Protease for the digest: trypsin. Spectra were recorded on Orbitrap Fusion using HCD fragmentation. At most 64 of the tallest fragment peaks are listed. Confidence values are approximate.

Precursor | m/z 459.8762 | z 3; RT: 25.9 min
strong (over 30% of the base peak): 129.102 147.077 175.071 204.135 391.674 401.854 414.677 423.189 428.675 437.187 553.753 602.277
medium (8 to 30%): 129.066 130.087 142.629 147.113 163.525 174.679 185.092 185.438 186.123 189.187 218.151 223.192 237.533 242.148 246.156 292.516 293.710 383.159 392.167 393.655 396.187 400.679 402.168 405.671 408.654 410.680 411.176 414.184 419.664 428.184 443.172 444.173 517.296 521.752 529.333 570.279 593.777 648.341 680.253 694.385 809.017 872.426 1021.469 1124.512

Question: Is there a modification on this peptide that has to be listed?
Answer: Yes, the peptide carries oxidation on M5.

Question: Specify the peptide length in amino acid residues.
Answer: Number of residues: 13.

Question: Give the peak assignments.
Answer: 147.11 [y1+]; 204.14 [y2+]; 517.30 [y5+]; 648.34 [y6+]; 872.43 [y8+]; 553.75 [y10++]; 602.28 [y11++]; 401.85 [y11+++]; 175.07 [b2+]; 129.10 [y1-H2O+]; 130.09 [y1-NH3+]; 186.12 [y2-H2O+]; 521.75 [y10-CH4SO++]; 570.28 [y11-CH4SO++]; 147.08 [a2+]; 242.15 [internal-ALG]

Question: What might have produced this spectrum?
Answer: SSPSM[+15.9949]SHMEALGK
Certainty: confident